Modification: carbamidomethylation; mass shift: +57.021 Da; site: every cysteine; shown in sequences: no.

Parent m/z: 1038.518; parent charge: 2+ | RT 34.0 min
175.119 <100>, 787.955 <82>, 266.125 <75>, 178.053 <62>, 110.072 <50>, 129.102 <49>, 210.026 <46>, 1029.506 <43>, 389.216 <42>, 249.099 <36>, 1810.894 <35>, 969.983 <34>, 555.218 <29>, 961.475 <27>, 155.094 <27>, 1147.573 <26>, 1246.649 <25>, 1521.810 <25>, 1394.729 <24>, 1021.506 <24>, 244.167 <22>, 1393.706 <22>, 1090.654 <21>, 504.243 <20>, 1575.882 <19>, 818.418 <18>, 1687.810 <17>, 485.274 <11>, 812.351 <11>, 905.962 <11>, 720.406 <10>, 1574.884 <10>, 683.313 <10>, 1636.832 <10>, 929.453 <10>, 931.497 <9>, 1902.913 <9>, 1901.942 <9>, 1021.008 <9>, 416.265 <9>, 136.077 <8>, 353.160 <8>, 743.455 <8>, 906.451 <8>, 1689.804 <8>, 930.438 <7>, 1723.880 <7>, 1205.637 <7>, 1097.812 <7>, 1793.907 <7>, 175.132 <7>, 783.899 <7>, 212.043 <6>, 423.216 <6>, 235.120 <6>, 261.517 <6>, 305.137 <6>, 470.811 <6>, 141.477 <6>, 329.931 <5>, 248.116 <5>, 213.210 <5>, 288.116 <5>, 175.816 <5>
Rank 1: HQSSDKFVSELWKDVDR
Assignment confidence: secure
Next best: none close
Mods: none; Chemical formula: C91H138N26O30; Matched intensity: 54%; Protein match: Myosin-9 (MYH9, P35579); Residues: 601-617; Protein's organism: Homo sapiens; Measured neutral mass: 2075.021 Da; Residues whose order the peaks leave open: S9-E10, W12-K13, V15-D16
Assigned peaks: 175.119 y1 | 266.125 b2 | 110.072 Imm-H | 1029.506 prec-H2O++ | 389.216 y3 | 249.099 b2-NH3 | 1810.894 y15 | 969.983 y16++ | 555.218 b5 | 961.475 y16-NH3++ | 1147.573 y9 | 1246.649 y10 | 1521.810 y12 | 1393.706 y11 | 504.243 y4 | 818.418 y6 | 1687.810 b14 | 905.962 y15++ | 683.313 b6 | 1636.832 y13 | 929.453 b8 | 931.497 y7 | 353.160 b3 | 1723.880 y14 | 248.116 b2-H2O

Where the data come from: Sample source (organism): Homo sapiens. Spectra were acquired by HCD fragmentation.